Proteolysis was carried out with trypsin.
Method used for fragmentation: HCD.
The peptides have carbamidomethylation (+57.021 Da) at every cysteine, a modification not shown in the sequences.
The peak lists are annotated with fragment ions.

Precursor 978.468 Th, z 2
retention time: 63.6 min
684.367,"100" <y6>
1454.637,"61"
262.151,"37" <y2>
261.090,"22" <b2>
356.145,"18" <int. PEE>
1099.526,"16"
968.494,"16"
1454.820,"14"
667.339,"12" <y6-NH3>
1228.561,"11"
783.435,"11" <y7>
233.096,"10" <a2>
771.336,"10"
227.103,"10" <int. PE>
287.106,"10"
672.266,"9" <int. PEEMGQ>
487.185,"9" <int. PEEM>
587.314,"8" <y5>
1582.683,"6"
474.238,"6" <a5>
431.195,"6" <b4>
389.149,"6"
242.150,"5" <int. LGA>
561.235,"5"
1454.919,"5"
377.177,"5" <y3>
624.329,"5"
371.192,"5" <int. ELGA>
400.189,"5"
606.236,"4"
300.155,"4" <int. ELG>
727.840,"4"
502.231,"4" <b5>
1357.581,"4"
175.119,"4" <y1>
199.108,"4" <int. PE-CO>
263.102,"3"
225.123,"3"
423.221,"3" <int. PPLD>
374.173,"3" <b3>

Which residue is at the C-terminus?
It is arginine (R).

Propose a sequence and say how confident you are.
MELGAPEEMGQVPPLDSR (prob. 99%)

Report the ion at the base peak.
The signal at m/z 684.367 is annotated y6: the last 6 residues (PPLDSR), charge 1+.

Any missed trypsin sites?
No missed sites.

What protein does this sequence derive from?
TSC22 domain family protein 4 (TSC22D4, Q9Y3Q8), residues 244 to 261.

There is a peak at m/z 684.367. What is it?
m/z 684.367 is y6: the last 6 residues (PPLDSR), charge 1+.